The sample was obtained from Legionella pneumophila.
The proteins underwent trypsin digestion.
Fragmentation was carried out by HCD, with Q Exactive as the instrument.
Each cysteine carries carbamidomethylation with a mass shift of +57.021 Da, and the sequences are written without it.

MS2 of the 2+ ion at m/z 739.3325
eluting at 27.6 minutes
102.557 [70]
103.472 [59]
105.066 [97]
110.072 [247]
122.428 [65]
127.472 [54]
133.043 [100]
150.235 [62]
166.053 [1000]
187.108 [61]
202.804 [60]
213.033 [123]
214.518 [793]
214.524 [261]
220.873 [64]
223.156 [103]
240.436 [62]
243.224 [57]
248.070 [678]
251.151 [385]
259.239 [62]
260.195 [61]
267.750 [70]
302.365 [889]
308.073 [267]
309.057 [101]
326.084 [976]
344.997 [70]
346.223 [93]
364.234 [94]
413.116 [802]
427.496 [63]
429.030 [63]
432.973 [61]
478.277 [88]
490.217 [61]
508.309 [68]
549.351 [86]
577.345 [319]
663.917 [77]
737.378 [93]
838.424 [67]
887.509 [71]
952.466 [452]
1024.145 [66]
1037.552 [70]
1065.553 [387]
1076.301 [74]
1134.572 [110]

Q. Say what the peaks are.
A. 166.053 y1+ | 326.084 y2+ | 413.116 y3+ | 251.151 b2+ | 364.234 b3+ | 478.277 b4+ | 577.345 b5+ | 737.378 b6+ | 838.424 b7+ | 952.466 b8+ | 1065.553 b9+ | 308.073 y2-H2O+ | 346.223 b3-H2O+ | 1134.572 b10-H2O+ | 223.156 a2+ | 549.351 a5+ | 1037.552 a9+ | 248.070 int. SC | 110.072 immonium H | 133.043 immonium C(cam)

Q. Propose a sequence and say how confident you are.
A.
1. HLINVCTNISCM(ox), very strong, 99%

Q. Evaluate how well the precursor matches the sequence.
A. Theory gives m/z 739.3334; the error is then -1.3 ppm.

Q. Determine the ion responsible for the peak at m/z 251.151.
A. The signal at m/z 251.151 corresponds to b2+, namely the first 2 residues (HL), charge 1+.